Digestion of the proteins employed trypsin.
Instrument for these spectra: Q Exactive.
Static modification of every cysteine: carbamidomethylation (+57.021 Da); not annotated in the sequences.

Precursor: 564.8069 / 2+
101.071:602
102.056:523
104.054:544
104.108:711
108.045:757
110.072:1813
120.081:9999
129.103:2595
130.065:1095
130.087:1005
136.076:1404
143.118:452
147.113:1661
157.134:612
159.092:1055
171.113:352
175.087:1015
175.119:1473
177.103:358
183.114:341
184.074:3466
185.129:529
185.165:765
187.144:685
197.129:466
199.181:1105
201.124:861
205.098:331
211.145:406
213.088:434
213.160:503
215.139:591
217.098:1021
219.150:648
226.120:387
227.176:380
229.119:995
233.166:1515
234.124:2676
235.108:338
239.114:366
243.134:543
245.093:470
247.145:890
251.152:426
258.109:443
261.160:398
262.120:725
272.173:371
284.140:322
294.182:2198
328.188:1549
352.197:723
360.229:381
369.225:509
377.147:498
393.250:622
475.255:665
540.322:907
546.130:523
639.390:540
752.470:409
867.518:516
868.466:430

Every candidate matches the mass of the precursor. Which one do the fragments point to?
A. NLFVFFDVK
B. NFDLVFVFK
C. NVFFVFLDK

NFDLVFVFK, listed as B.

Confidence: 99%
Peak identities: immonium F (120.081); y1-H2O (129.103); y1-NH3 (130.087); y1 (147.113); a2 (234.124); b2-NH3 (245.093); b2 (262.120); y2 (294.182); int(DLV) (328.188); int(LVF) (360.229); b3 (377.147); y3 (393.250); int(FDLV) (475.255); y4 (540.322); y5 (639.390); y6 (752.470)